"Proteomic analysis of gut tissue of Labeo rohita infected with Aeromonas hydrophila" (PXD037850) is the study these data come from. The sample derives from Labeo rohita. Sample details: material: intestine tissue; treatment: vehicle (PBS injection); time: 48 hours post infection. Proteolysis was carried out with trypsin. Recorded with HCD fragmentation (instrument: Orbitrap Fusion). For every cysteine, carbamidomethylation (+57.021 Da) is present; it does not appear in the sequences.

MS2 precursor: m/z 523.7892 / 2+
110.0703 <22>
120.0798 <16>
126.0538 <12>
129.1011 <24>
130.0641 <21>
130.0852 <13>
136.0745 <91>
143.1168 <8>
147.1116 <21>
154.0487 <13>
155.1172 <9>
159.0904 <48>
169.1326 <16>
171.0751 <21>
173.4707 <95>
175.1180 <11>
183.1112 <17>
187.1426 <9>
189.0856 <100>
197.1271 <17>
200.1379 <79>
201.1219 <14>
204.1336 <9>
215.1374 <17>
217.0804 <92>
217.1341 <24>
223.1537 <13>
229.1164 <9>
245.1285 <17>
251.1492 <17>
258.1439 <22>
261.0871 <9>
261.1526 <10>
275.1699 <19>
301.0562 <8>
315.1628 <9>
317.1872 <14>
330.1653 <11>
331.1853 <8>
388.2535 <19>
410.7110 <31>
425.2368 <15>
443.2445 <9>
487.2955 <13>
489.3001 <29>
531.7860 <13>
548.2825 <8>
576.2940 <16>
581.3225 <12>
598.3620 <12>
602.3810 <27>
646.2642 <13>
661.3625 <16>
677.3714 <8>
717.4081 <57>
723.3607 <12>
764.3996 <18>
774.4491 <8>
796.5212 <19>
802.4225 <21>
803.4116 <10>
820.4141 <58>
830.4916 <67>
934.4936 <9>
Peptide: SELDITLQK (confidence 99%)
Modifications: none
Theoretical neutral mass: 1045.5655 Da
Error: -1.6 ppm
Share of listed intensity explained: 34%
Matched peaks:
129.10,y1-H2O
130.09,y1-NH3
147.11,y1
189.09,a2
217.08,b2
258.14,y2-NH3
275.17,y2
330.17,b3
388.25,y3
443.24,LDIT internal
489.30,y4
602.38,y5
717.41,y6
830.49,y7